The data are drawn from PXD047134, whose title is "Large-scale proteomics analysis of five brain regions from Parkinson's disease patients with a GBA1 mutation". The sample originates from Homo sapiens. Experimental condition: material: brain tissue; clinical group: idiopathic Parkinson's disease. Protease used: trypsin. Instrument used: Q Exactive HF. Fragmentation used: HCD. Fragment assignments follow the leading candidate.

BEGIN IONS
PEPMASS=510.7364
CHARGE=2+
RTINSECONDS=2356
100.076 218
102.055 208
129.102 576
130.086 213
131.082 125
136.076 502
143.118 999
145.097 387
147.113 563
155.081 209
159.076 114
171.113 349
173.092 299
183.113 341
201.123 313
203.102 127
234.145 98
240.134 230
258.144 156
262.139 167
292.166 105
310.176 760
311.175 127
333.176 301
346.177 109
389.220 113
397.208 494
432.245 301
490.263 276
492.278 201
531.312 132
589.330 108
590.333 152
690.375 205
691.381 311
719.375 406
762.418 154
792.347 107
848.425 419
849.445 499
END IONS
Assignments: 147.113 [y1] | 234.145 [y2] | 792.347 [y6] | 129.102 [y1-H2O] | 130.086 [y1-NH3] | 102.055 [a1] | 201.123 [a2]
Leading candidate: EVEENWSK
Confidence in the match: probable, 90%
Also possible: n/a
Formula: C44H65N11O17
Intensity explained: 18%
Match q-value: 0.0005
Precursor neutral mass: 1019.458 Da
Likely co-fragmented peptide: ATEGMVVADK [z=2] - 173.092 [b2] | 262.139 [y2] | 333.176 [y3] | 432.245 [y4] | 531.312 [y5] | 719.375 [y7]